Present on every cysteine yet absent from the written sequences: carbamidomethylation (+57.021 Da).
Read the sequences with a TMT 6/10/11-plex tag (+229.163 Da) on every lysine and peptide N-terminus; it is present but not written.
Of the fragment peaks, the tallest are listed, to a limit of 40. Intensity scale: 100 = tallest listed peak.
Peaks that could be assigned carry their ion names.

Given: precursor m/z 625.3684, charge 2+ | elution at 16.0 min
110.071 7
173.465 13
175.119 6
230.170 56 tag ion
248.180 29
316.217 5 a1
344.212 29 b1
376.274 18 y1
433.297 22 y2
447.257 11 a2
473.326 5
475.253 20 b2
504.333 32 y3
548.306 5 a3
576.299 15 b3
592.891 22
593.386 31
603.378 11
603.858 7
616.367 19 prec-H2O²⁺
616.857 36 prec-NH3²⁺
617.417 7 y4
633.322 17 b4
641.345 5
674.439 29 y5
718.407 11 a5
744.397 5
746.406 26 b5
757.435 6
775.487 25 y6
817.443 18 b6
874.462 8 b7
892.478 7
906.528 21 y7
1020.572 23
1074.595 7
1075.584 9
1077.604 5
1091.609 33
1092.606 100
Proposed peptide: NMTGIAGK (confidence 0.99)
Modifications: only the fixed ones; Calculated mass: 1248.7266 Da; Precursor mass error: -3.5 ppm; Share of listed intensity explained: 56%; Backbone bonds with an ion: 7 of 7; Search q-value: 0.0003; Protein: Aspartokinase (CTHT_0067780, G0SGW2); Residues: 456-463

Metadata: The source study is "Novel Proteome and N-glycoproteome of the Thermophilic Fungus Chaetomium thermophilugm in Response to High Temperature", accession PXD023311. Sample source (organism): Thermochaetoides thermophila. Proteolysis was carried out with trypsin. The peptide ions were fragmented by HCD; the mass spectrometer was Q Exactive Plus.